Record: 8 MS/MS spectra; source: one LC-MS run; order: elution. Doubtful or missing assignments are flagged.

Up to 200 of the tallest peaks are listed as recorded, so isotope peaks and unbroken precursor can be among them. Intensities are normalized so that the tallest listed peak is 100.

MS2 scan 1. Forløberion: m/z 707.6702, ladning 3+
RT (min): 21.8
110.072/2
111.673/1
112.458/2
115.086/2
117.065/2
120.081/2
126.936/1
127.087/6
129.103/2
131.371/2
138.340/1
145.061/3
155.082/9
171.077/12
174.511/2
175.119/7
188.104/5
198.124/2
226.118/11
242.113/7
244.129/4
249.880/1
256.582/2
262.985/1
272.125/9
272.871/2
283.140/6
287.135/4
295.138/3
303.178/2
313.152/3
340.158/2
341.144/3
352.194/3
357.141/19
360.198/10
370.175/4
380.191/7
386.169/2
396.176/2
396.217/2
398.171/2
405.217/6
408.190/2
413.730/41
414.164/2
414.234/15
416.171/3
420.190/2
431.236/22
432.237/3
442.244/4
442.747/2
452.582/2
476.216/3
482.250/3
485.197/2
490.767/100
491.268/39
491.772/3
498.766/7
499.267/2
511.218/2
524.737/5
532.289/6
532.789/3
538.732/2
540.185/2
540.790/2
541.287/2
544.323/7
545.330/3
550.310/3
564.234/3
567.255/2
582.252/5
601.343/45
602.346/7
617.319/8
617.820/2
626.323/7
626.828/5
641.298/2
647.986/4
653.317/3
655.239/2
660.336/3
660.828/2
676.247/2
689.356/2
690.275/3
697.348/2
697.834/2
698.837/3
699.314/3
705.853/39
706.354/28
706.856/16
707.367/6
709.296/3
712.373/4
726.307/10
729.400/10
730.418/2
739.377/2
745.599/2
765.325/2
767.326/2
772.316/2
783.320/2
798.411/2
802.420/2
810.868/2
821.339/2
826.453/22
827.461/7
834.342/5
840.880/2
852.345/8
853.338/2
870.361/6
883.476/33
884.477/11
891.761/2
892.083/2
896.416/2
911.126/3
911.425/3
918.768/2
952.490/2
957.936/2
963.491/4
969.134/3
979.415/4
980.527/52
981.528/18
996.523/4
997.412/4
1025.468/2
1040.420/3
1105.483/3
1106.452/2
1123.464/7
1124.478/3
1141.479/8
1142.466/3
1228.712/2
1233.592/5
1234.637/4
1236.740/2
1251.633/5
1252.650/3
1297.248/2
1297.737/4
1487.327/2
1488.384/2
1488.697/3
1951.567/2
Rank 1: GSPGADGP(+15.99)AGSP(+15.99)GTPGPQGIAGQR
Confidence: tentative, 50%
Other contenders: GSP(+15.99)GADGPAGSP(+15.99)GTPGPQGIAGQR [doubtful, 20%]
The peaks do not settle the modification site.
Peak annotations under the best match: 175.119 y1, 303.178 y2, 360.198 y3, 431.236 y4, 544.323 y5, 601.343 y6, 729.400 y7, 826.453 y8, 413.730 y8++, 883.476 y9, 442.244 y9++, 980.527 y10, 490.767 y10++, 541.287 y11++, 1251.633 y13, 626.323 y13++, 145.061 b2, 242.113 b3, 370.175 b5, 485.197 b6, 726.307 b9, 783.320 b10, 870.361 b11, 1040.420 b13, 1141.479 b14, 712.373 y7-NH3, 405.217 y8-NH3++, 963.491 y10-NH3, 482.250 y10-NH3++, 532.289 y11-H2O++, 1234.637 y13-NH3, 617.319 y13-H2O++, 660.828 y14-H2O++, 689.356 y15-H2O++, 765.325 b10-H2O, 852.345 b11-H2O, 1123.464 b14-H2O, 117.065 a2, 127.087 internal PG-CO, 155.082 internal PG, 171.077 internal GP(+15.99), 198.124 internal PQ-CO, 226.118 internal PQ, 272.125 internal P(+15.99)GT, 283.140 internal GPQ, 313.152 internal SPGA, 341.144 internal PGAD, 357.141 internal ADGP(+15.99), 380.191 internal PGPQ, 511.218 internal PGADGP(+15.99), 414.234 y8++ 13C, 432.237 y4 13C, 442.747 y9++ 13C, 491.268 y10++ 13C, 491.772 y10++ 13C2, 532.789 y11-H2O++ 13C, 545.330 y5 13C, 602.346 y6 13C, 617.820 y13-H2O++ 13C, 626.828 y13++ 13C, 827.461 y8 13C, 884.477 y9 13C, 981.528 y10 13C, 1124.478 b14-H2O 13C

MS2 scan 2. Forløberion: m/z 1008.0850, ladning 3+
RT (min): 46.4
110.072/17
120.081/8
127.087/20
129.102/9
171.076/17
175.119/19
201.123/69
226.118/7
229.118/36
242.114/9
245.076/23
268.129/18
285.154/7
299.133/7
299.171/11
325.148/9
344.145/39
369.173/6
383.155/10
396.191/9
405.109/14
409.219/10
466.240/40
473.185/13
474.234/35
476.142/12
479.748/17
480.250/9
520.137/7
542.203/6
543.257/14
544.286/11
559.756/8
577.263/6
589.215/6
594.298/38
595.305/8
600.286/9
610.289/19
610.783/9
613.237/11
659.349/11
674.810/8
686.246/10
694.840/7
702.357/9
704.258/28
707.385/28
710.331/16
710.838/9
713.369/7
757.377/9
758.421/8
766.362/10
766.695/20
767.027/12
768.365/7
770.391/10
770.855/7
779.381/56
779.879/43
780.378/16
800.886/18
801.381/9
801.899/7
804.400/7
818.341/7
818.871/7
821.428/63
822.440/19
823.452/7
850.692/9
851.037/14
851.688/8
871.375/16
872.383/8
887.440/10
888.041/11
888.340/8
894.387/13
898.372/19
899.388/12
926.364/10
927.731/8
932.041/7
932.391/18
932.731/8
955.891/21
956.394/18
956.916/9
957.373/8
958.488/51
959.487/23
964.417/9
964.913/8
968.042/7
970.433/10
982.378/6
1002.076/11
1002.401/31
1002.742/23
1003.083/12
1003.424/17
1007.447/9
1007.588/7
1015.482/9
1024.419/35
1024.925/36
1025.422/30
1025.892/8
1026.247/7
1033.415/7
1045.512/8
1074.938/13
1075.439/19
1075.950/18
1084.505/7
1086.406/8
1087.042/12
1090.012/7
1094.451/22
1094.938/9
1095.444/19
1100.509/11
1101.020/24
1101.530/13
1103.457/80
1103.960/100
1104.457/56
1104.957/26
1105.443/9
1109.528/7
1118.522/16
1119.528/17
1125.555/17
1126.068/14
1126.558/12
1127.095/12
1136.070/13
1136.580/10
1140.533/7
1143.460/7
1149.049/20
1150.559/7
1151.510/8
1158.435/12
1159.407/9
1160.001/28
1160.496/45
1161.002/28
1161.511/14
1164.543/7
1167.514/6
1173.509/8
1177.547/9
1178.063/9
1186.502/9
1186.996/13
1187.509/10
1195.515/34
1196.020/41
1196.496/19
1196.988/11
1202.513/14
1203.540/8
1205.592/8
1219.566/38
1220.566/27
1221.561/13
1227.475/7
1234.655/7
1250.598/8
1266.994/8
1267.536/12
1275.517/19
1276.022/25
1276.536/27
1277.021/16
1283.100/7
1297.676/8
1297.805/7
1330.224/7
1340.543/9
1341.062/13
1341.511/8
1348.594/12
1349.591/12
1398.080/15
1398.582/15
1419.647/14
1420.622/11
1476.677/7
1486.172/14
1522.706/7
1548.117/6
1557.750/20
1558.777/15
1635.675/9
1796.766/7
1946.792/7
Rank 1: DLDEC(+57.02)ALGTHN(+0.98)C(+57.02)SEAETC(+57.02)HNIQGSFR
Confidence: confident, 98%
Peak annotations: 175.119 y1, 409.219 y3, 466.240 y4, 594.298 y5, 707.385 y6, 821.428 y7, 958.488 y8, 479.748 y8++, 1118.522 y9, 559.756 y9++, 1219.566 y10, 610.289 y10++, 1348.594 y11, 674.810 y11++, 1419.647 y12, 710.331 y12++, 898.372 y15++, 955.891 y16++, 1024.419 y17++, 1074.938 y18++, 1103.457 y19++, 1160.001 y20++, 1195.515 y21++, 1275.517 y22++, 932.041 y24+++, 229.118 b2, 344.145 b3, 473.185 b4, 704.258 b6, 1158.435 b20++, 804.400 y7-NH3, 1100.509 y9-H2O, 1094.938 y19-NH3++, 1186.502 y21-H2O++, 686.246 b6-H2O, 1094.451 b10-H2O, 201.123 a2, 1002.076 precursor-H2O+++, 1002.401 precursor-NH3+++, 245.076 internal DE, 299.171 internal IQG, 405.109 internal DEC(+57.02), 476.142 internal DEC(+57.02)A, 110.072 H immonium, 120.081 F immonium, 480.250 y8++ 13C, 595.305 y5 13C, 710.838 y12++ 13C, 956.394 y16++ 13C, 959.487 y8 13C, 1002.742 precursor-NH3+++ 13C, 1003.083 precursor-NH3+++ 13C2, 1003.424 precursor-NH3+++ 13C3, 1024.925 y17++ 13C, 1025.422 y17++ 13C2, 1075.439 y18++ 13C, 1075.950 y18++ 13C2, 1095.444 y19-NH3++ 13C, 1103.960 y19++ 13C, 1104.457 y19++ 13C2, 1104.957 y19++ 13C3, 1119.528 y9 13C, 1160.496 y20++ 13C, 1161.002 y20++ 13C2, 1161.511 y20++ 13C3, 1186.996 y21-H2O++ 13C, 1196.020 y21++ 13C, 1220.566 y10 13C, 1221.561 y10 13C2, 1276.022 y22++ 13C, 1349.591 y11 13C

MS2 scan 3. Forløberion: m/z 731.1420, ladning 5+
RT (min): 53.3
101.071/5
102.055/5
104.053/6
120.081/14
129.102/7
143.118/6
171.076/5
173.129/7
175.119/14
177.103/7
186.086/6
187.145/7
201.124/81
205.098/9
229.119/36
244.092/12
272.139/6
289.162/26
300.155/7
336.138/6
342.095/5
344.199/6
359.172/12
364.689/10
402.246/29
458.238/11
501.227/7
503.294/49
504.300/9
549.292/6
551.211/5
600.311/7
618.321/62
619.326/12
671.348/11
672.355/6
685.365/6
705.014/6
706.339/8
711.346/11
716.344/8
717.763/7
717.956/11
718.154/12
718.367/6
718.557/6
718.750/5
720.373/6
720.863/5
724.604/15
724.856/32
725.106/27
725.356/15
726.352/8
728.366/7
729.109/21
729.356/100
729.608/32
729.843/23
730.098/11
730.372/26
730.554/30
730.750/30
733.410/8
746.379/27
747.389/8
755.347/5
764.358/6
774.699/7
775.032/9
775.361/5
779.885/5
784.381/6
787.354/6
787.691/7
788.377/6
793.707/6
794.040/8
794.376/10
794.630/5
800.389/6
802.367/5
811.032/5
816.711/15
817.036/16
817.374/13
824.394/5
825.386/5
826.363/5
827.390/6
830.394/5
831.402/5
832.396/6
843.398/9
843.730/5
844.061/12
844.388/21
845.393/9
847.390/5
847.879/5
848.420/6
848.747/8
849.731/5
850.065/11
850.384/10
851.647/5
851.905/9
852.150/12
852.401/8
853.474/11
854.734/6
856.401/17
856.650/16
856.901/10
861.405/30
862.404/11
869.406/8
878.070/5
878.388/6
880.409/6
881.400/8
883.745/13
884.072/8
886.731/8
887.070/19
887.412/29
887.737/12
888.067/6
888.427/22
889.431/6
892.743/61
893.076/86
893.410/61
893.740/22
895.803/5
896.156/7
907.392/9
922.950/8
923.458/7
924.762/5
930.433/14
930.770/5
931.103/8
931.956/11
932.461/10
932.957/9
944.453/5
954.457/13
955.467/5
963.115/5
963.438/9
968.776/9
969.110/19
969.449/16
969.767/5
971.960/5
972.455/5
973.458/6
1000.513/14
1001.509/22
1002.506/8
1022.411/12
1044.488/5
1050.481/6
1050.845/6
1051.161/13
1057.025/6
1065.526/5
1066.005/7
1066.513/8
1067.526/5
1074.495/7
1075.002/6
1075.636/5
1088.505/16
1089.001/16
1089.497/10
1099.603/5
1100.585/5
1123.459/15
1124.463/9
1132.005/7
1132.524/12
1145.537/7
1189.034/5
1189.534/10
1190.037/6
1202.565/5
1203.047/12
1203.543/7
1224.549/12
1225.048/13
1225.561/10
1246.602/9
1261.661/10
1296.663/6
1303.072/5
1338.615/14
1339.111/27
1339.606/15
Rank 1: DIANSPHELYRN(+0.98)NYATMRPDSTEIDQDTINR picked at isotope +1
Confidence: tentative, 45%
Other contenders: DIANSPHELYRNN(+0.98)YATMRPDSTEIDQDTINR picked at isotope +1 [doubtful, 20%]; DIAN(+0.98)SPHELYRNNYATMRPDSTEIDQDTINR picked at isotope +1 [doubtful, 15%]; DIANSPHELYRNNYATMRPDSTEIDQDTINR picked at isotope +2 [doubtful, 10%]
Either deamidation, or the instrument picked a heavier isotope.
Peak annotations under the best match: 175.119 y1, 289.162 y2, 402.246 y3, 503.294 y4, 618.321 y5, 746.379 y6, 861.405 y7, 830.394 y14++, 229.119 b2, 300.155 b3, 501.227 b5, 706.339 b12++, 880.409 b15++, 1074.495 b18++, 787.354 b20+++, 850.065 b22+++, 1339.111 b23++, 969.110 b25+++, 272.139 y2-NH3, 600.311 y5-H2O, 728.366 y6-H2O, 729.356 y6-NH3, 364.689 y6-H2O++, 843.398 y7-H2O, 844.388 y7-NH3, 973.458 y17-NH3++, 359.172 b7-H2O++, 1066.005 b18-NH3++, 201.124 a2, 186.086 internal AN, 244.092 internal DQ, 101.071 Q immonium, 102.055 E immonium, 104.053 M immonium, 504.300 y4 13C, 619.326 y5 13C, 747.389 y6 13C, 787.691 b20+++ 13C, 845.393 y7-NH3 13C, 862.404 y7 13C, 969.449 b25+++ 13C, 1066.513 b18-NH3++ 13C, 1075.002 b18++ 13C, 1339.606 b23++ 13C

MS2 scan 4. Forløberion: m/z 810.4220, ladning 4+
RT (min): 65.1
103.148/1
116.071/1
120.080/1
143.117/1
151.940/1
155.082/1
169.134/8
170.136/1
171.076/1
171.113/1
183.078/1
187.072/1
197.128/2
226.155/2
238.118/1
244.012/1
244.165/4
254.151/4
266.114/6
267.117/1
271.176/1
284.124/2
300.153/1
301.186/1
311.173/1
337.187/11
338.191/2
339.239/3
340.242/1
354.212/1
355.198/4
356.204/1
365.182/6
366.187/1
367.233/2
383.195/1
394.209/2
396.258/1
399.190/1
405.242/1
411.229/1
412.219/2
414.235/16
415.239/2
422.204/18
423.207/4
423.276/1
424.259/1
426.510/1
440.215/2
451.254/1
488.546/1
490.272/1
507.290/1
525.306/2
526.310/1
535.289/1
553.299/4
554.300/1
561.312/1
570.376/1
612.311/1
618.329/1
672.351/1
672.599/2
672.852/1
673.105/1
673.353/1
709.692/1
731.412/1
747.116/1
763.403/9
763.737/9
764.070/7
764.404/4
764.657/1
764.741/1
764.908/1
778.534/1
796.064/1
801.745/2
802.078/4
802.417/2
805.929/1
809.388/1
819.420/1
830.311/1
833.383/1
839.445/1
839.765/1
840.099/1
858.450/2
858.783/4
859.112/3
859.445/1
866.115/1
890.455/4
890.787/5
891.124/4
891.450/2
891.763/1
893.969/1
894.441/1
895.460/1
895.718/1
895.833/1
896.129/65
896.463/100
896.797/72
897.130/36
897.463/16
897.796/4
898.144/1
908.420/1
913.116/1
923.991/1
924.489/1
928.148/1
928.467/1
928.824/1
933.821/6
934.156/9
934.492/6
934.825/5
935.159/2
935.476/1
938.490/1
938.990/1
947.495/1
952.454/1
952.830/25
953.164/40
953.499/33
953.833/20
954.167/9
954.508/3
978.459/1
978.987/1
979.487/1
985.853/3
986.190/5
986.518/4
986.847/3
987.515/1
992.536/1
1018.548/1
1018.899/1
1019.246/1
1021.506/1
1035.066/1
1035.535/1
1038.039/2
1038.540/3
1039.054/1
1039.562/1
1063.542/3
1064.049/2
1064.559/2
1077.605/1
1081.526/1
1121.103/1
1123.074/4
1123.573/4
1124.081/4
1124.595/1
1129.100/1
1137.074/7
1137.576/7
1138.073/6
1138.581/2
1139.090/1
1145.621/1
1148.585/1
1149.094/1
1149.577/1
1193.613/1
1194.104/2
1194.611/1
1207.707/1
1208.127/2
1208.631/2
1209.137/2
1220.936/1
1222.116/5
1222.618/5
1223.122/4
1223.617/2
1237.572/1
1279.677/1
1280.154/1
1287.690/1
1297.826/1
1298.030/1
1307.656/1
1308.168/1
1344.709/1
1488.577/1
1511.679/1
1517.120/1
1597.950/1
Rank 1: unidentified

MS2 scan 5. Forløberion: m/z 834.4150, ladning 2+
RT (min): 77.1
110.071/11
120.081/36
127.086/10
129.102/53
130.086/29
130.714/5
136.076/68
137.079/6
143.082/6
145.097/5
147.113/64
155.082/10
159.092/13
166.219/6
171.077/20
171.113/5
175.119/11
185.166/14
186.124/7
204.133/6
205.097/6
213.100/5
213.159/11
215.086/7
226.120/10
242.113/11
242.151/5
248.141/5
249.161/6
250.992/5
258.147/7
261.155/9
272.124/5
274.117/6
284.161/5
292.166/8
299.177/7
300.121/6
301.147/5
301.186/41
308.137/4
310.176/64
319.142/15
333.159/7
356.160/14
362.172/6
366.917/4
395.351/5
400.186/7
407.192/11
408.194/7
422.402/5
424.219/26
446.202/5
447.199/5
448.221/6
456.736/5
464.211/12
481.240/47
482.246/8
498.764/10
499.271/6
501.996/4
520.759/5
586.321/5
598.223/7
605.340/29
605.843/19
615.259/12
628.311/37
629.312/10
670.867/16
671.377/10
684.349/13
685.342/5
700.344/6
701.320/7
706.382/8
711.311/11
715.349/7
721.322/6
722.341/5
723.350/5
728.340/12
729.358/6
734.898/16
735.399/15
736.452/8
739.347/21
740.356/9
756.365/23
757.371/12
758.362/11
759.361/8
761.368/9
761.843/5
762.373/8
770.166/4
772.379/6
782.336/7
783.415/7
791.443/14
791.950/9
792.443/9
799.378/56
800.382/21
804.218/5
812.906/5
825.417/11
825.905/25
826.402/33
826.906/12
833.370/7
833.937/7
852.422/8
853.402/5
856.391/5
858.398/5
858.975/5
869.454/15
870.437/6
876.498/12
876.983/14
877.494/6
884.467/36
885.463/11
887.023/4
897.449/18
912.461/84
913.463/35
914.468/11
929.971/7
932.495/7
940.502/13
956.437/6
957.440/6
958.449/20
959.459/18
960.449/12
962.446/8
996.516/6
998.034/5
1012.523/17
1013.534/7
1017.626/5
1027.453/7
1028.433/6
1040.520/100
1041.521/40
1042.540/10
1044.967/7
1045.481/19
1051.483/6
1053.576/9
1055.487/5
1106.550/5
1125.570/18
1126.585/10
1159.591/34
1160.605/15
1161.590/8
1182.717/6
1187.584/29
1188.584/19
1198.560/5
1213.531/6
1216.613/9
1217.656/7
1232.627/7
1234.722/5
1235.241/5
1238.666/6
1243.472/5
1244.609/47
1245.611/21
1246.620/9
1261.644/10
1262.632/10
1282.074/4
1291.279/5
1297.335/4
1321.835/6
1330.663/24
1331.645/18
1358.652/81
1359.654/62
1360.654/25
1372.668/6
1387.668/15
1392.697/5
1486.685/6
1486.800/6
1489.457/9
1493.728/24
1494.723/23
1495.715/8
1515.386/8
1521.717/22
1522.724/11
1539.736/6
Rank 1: C(+39.99)VTDRLAIQFGNYK
Confidence: leaning, 70%
Peak annotations: 147.113 y1, 310.176 y2, 424.219 y3, 481.240 y4, 628.311 y5, 756.365 y6, 869.454 y7, 1053.576 y9, 605.340 y10++, 615.259 b5, 728.340 b6, 799.378 b7, 912.461 b8, 456.736 b8++, 1040.520 b9, 520.759 b9++, 1187.584 b10, 1244.609 b11, 1358.652 b12, 1521.717 b13, 761.368 b13++, 129.102 y1-H2O, 130.086 y1-NH3, 292.166 y2-H2O, 407.192 y3-NH3, 464.211 y4-NH3, 739.347 y6-NH3, 852.422 y7-NH3, 598.223 b5-NH3, 711.311 b6-NH3, 448.221 b8-NH3++, 215.086 a2, 700.344 a6, 884.467 a8, 1012.523 a9, 1159.591 a10, 1216.613 a11, 1330.663 a12, 1493.728 a13, 825.417 precursor-H2O++, 825.905 precursor-NH3++, 205.097 internal FG, 242.151 internal IQ, 319.142 internal FGN, 447.199 internal QFGN, 120.081 F immonium, 136.076 Y immonium, 137.079 Y immonium 13C, 408.194 y3-NH3 13C, 482.246 y4 13C, 605.843 y10++ 13C, 629.312 y5 13C, 740.356 y6-NH3 13C, 757.371 y6 13C, 800.382 b7 13C, 826.402 precursor-NH3++ 13C, 826.906 precursor-NH3++ 13C2, 885.463 a8 13C, 913.463 b8 13C, 914.468 b8 13C2, 1013.534 a9 13C, 1041.521 b9 13C, 1188.584 b10 13C, 1245.611 b11 13C, 1246.620 b11 13C2, 1359.654 b12 13C, 1360.654 b12 13C2, 1494.723 a13 13C, 1495.715 a13 13C2, 1522.724 b13 13C

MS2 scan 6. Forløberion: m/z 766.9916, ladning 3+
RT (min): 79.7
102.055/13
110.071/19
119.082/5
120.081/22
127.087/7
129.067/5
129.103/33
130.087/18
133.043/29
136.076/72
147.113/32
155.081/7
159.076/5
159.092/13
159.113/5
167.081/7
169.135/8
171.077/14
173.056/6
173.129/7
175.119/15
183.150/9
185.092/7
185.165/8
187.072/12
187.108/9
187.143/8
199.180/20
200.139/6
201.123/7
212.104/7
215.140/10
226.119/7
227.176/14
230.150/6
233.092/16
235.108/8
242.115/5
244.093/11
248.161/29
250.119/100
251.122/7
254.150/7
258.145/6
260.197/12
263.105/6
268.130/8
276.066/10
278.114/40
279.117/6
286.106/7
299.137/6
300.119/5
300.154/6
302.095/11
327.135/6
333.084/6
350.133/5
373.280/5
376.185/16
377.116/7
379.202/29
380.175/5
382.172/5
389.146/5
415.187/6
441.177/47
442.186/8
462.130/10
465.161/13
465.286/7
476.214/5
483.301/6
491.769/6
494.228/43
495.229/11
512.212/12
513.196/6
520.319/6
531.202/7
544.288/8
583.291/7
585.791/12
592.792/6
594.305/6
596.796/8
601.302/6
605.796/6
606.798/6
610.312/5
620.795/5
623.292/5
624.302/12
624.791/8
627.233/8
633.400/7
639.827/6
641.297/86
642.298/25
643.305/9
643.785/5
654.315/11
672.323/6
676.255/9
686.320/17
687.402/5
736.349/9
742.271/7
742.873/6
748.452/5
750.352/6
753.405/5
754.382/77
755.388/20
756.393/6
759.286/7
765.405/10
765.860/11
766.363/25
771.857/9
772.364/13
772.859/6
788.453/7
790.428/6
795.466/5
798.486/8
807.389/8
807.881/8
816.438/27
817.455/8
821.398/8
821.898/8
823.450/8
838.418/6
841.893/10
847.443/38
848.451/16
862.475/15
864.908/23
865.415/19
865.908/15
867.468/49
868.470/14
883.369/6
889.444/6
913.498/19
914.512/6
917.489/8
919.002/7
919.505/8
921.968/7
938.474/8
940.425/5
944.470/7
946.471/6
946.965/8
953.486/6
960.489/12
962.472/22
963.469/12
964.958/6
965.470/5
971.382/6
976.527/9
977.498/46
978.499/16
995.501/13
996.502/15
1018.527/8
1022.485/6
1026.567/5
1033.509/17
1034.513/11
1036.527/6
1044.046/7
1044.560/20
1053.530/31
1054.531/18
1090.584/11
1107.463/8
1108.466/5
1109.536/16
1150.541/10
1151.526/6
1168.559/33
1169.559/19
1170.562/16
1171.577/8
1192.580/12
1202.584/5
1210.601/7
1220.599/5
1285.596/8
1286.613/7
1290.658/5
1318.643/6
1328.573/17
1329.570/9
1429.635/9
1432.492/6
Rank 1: NYYADN(+0.98)QTC(+57.02)DGELLFN(+0.98)MTK
Confidence: tentative, 40%
Other contenders: NYYADNQTC(+57.02)DGELLFN(+0.98)MTK picked at isotope +1 [tentative, 40%]; NYYADNQ(+0.98)TC(+57.02)DGELLFN(+0.98)MTK [doubtful, 15%]
Peak annotations under the best match: 147.113 y1, 248.161 y2, 379.202 y3, 494.228 y4, 641.297 y5, 754.382 y6, 867.468 y7, 996.502 y8, 1053.530 y9, 1168.559 y10, 1429.635 y12, 278.114 b2, 441.177 b3, 512.212 b4, 742.271 b6, 971.382 b8, 1432.492 b12, 129.103 y1-H2O, 130.087 y1-NH3, 230.150 y2-H2O, 476.214 y4-H2O, 623.292 y5-H2O, 1150.541 y10-H2O, 1151.526 y10-NH3, 250.119 a2, 159.076 internal AD-CO, 173.056 internal DG, 187.072 internal AD, 199.180 internal LL-CO, 227.176 internal LL, 235.108 internal YA, 244.093 internal N(+0.98)Q, 263.105 internal FN(+0.98), 276.066 internal C(+57.02)D, 299.137 internal YY-CO, 300.154 internal GEL, 327.135 internal YY, 333.084 internal C(+57.02)DG, 350.133 internal YAD, 376.185 internal LFN(+0.98), 462.130 internal C(+57.02)DGE, 465.161 internal YADN(+0.98), 513.196 internal YYAD, 102.055 E immonium, 120.081 F immonium, 133.043 C(cam) immonium, 136.076 Y immonium, 251.122 a2 13C, 279.117 b2 13C, 495.229 y4 13C, 642.298 y5 13C, 643.305 y5 13C2, 755.388 y6 13C, 756.393 y6 13C2, 868.470 y7 13C, 1054.531 y9 13C, 1169.559 y10 13C, 1170.562 y10 13C2

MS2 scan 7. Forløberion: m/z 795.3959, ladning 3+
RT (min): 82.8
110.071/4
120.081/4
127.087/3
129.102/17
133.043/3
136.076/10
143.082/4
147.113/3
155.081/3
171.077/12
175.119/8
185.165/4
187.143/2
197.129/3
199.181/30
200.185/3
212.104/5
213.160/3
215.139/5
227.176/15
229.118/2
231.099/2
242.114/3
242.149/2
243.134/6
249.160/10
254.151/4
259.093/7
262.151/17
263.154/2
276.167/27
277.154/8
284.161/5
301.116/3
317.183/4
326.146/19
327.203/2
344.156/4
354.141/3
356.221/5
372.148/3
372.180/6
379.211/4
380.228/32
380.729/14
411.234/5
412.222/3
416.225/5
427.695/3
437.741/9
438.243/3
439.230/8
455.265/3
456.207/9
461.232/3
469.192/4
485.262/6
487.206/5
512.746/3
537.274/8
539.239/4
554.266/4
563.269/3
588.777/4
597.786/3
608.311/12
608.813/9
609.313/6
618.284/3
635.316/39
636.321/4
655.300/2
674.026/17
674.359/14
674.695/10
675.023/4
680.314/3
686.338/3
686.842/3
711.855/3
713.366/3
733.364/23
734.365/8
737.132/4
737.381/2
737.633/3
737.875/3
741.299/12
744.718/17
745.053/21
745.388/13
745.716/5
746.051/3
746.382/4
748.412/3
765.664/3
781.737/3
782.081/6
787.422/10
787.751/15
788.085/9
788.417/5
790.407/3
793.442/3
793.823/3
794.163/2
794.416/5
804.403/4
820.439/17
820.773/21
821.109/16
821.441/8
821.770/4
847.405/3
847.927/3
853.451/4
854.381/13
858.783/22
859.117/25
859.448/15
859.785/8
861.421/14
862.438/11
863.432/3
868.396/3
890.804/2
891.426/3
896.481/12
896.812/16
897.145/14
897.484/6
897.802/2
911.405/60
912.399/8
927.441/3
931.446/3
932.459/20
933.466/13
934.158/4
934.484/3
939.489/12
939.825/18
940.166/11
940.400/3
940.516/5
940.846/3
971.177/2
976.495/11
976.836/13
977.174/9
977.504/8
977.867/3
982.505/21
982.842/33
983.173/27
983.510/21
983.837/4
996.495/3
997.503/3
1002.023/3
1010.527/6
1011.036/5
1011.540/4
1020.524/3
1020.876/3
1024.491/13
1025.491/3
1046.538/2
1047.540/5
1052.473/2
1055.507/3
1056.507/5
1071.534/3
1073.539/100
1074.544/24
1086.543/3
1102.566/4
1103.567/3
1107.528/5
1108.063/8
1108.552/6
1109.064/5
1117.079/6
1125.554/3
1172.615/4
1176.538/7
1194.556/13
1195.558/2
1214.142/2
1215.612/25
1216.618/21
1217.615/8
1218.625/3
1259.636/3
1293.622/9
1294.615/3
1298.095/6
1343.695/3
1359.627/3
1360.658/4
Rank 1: (+43.01)-VVHC(+57.02)SDLGLTSVPNNIPFDTR
Confidence: leaning, 80%
Peak annotations: 175.119 y1, 276.167 y2, 635.316 y5, 748.412 y6, 862.438 y7, 976.495 y8, 1073.539 y9, 537.274 y9++, 1172.615 y10, 1259.636 y11, 737.381 y13++, 143.082 b1, 242.149 b2, 379.211 b3, 539.239 b4, 741.299 b6, 854.381 b7, 427.695 b7++, 911.405 b8, 456.207 b8++, 1024.491 b9, 512.746 b9++, 1125.554 b10, 563.269 b10++, 618.284 y5-NH3, 1056.507 y9-NH3, 1107.528 b10-H2O, 554.266 b10-H2O++, 1194.556 b11-H2O, 597.786 b11-H2O++, 1293.622 b12-H2O, 996.495 a9, 284.161 internal SVP, 326.146 internal PNN, 439.230 internal PNNI, 110.071 H immonium, 120.081 F immonium, 133.043 C(cam) immonium, 636.321 y5 13C, 977.504 y8 13C, 997.503 a9 13C, 1025.491 b9 13C, 1074.544 y9 13C, 1195.558 b11-H2O 13C, 1294.615 b12-H2O 13C

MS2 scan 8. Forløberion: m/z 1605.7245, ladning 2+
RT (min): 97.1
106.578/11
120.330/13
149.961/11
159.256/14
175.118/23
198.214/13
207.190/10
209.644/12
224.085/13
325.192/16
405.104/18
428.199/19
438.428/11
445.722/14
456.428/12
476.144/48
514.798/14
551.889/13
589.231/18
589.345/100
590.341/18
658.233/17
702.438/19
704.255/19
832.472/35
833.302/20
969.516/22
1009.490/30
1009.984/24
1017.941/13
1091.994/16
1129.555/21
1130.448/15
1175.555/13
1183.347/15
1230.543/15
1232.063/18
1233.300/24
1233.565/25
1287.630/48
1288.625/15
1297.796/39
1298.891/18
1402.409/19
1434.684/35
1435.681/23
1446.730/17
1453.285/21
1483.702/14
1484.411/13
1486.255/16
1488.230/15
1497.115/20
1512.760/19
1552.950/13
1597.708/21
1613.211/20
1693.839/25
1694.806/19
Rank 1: AC(+57.02)EDIDEC(+57.02)SLPNIC(+57.02)VFGTC(+57.02)H(+15.99)NLPGLFR
Confidence: doubtful, 25%
Other contenders: AC(+57.02)EDIDEC(+57.02)SLPNIC(+57.02)VFGTC(+57.02)HNLP(+15.99)GLFR [doubtful, 10%]
The peaks do not settle the modification site.
Peak annotations under the best match: 175.118 y1, 589.345 y5, 702.438 y6, 969.516 y8, 1129.555 y9, 1287.630 y11, 1434.684 y12, 1009.490 y17++, 476.144 b4, 589.231 b5, 704.255 b6, 833.302 b7, 405.104 internal C(+57.02)ED, 1009.984 y17++ 13C, 1288.625 y11 13C, 1435.681 y12 13C

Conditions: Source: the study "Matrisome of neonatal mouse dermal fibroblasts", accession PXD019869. The sample analysed here came from Mus musculus. Conditions of this sample: material: extracellular matrix deposited by neonatal dermal fibroblasts; genotype: Spag17 heterozygous; extract: decellularized matrix, urea solubilized, deglycosylated, Lys-C/trypsin digest. The proteins underwent trypsin digestion. MS instrument: LTQ Orbitrap Velos.